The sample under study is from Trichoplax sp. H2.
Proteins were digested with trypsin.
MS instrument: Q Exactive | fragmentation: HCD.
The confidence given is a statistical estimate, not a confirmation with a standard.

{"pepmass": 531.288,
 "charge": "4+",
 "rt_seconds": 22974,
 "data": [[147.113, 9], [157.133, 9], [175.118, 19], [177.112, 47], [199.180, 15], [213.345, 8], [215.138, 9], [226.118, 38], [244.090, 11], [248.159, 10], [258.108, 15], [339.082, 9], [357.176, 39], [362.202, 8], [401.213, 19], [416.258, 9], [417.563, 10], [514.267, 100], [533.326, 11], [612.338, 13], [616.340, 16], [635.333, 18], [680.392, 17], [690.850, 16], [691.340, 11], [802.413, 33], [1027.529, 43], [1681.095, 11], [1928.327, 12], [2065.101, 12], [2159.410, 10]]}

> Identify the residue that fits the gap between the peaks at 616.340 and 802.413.
They sit 186.073 apart, and that matches tryptophan (W) (residue mass 186.079).

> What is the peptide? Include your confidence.
NELIAAIQELPQWSKPER
Posterior probability: 99%
Alternative assignments: -

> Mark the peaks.
514.267: y8^2 | 1027.529: y8 | 357.176: b3 | 226.118: int PQ | 802.413: y6 | 175.118: y1 | 401.213: y3 | 635.333: y10^2 | 616.340: y5 | 690.850: y11-NH3^2 | 258.108: int QE | 612.338: b6 | 244.090: b2

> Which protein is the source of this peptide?
Aldehyde dehydrogenase (TRIADDRAFT_59449, B3S5R6, Trichoplax adhaerens), residues 101 to 118.

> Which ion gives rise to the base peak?
Assignment for m/z 514.267: y8^2, i.e. the last 8 residues (PQWSKPER), charge 2+.

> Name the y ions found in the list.
y1, y3, y5, y6, y8 and y10.

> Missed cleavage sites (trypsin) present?
None were missed.